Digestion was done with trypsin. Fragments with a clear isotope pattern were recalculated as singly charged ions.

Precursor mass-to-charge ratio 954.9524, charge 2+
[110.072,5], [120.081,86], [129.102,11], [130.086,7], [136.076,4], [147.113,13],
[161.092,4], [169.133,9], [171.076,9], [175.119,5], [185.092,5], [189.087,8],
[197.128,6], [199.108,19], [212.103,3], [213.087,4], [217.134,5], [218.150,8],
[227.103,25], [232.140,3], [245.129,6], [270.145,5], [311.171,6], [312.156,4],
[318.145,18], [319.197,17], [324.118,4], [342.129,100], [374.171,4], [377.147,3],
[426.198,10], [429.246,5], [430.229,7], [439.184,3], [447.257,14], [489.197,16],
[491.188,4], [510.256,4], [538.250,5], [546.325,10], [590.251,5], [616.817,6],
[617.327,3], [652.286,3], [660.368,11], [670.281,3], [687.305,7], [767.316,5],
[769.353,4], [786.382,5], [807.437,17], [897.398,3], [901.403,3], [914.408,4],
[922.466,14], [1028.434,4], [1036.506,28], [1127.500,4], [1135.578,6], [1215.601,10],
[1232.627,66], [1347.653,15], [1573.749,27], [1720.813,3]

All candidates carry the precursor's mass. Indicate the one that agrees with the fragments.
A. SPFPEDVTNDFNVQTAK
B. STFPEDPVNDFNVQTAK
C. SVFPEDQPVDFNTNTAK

The answer is STFPEDPVNDFNVQTAK, option B. Matched ions (b and y): 10 for A, 16 for B and 3 for C.

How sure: secure
Peak identities: 120.081 imm F; 129.102 y1-H2O; 130.086 y1-NH3; 147.113 y1; 161.092 a2; 169.133 internal PV-CO; 171.076 b2-H2O; 185.092 internal DP-CO; 189.087 b2; 197.128 internal PV; 199.108 internal PE-CO; 213.087 internal DP; 217.134 internal FP-CO; 218.150 y2; 227.103 internal PE; 245.129 internal FP; 311.171 internal PVN; 312.156 internal DPV; 318.145 b3-H2O; 319.197 y3; 324.118 internal PED-H2O; 342.129 internal PED; 374.171 internal FPE; 377.147 internal NDF; 426.198 internal DPVN; 429.246 y4-H2O; 430.229 y4-NH3; 439.184 internal PEDP; 447.257 y4; 489.197 internal FPED; 491.188 internal NDFN; 538.250 internal PEDPV; 546.325 y5; 616.817 y11^2; 660.368 y6; 807.437 y7; 922.466 y8; 1036.506 y9; 1135.578 y10; 1215.601 y11-NH3; 1232.627 y11; 1347.653 y12; 1573.749 y14; 1720.813 y15